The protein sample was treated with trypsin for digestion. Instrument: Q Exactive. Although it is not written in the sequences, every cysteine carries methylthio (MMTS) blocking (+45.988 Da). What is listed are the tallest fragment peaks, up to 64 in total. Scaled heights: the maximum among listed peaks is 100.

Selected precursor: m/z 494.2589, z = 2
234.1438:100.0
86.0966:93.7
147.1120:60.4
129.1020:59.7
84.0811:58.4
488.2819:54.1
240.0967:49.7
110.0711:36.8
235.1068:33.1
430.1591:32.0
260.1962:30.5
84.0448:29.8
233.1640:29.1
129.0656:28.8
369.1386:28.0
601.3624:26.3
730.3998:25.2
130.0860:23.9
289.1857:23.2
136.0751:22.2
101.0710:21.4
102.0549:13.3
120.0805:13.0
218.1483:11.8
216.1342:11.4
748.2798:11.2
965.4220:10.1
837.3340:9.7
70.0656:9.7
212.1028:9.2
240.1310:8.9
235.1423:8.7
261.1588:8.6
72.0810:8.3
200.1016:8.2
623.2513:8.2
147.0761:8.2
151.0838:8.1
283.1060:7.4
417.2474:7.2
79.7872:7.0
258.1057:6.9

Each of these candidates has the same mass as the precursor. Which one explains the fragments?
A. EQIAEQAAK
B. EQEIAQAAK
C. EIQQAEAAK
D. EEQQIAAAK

B. b and y ions with a match: 6 for A, 8 for B, 3 for C and 4 for D.

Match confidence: near certain
Ions assigned: [(147.11, "y1 +K"), (218.15, "y2 +A"), (289.19, "y3 +A"), (417.25, "y4 +Q"), (488.28, "y5 +A"), (601.36, "y6 +I"), (730.40, "y7 +E"), (258.11, "b2 +EQ"), (129.10, "y1-H2O"), (130.09, "y1-NH3"), (240.10, "b2-H2O"), (369.14, "b3-H2O"), (102.05, "a1"), (84.04, "Imm-E-H2O"), (84.08, "Imm-K-NH3"), (86.10, "Imm-L/I"), (101.07, "Imm-Q")]